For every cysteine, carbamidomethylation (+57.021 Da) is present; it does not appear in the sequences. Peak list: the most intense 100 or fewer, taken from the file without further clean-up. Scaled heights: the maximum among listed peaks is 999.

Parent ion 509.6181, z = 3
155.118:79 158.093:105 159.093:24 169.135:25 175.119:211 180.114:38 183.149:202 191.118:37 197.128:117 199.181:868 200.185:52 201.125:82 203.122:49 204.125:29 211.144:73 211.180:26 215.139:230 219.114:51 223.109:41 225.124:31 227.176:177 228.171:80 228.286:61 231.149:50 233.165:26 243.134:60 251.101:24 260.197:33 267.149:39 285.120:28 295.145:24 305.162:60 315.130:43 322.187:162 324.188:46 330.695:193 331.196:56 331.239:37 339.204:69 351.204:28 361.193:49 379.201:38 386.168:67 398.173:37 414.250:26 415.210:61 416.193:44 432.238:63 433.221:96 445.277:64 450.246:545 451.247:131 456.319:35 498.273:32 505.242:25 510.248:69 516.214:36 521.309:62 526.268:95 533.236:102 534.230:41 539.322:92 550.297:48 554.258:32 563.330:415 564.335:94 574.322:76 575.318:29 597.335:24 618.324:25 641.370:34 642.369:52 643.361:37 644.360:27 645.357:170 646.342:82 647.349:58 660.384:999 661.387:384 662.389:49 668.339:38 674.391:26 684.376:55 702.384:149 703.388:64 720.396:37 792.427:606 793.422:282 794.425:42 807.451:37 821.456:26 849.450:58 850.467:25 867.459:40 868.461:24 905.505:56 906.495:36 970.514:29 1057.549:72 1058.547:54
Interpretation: EIVKSYFPIQFR
P(correct): 99%
Chemical formula: C74H111N17O18 | Calculated mass: 1525.8293 Da | Error: +2.1 ppm
Peak assignments:
mz,ion
158.093,y1-NH3
175.119,y1
183.149,internal PI-CO
211.144,internal PI
215.139,a2
223.109,internal SY-CO
225.124,b2-H2O
228.171,internal VK
243.134,b2
251.101,internal SY
305.162,y2-NH3
322.187,y2
324.188,b3-H2O
330.695,y5^2
331.196,y5^2 isotope
339.204,internal PIQ
379.201,internal KSY
398.173,internal SYF
432.238,y3-H2O
433.221,y3-NH3
450.246,y3
451.247,y3 isotope
526.268,internal KSYF
539.322,b5-H2O
563.330,y4
564.335,y4 isotope
643.361,y5-NH3
644.360,y5-NH3 isotope
660.384,y5
661.387,y5 isotope
662.389,y5 2nd isotope
702.384,b6-H2O
703.388,b6-H2O isotope
720.396,b6
807.451,y6
849.450,b7-H2O
867.459,b7
868.461,b7 isotope
970.514,y7
1057.549,y8
1058.547,y8 isotope
Further peaks fit a co-eluting peptide: LIFAENAIK/2 at m/z 509.80, with b2 227.176, y2 260.197, y4 445.277, b5 574.322, y6 645.357, y7 792.427, y8 905.505

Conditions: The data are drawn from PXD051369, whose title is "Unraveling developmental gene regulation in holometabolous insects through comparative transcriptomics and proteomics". Sample origin: Bombyx mori. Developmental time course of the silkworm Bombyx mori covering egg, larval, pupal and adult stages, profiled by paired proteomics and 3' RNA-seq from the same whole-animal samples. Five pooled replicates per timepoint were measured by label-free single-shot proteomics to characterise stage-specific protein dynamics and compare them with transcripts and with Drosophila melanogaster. Experimental condition: material: whole animal; time: egg, freshly laid (white); stage: egg. The enzyme used for digestion was trypsin. Fragmentation was carried out by HCD, with Orbitrap Exploris 480 as the instrument.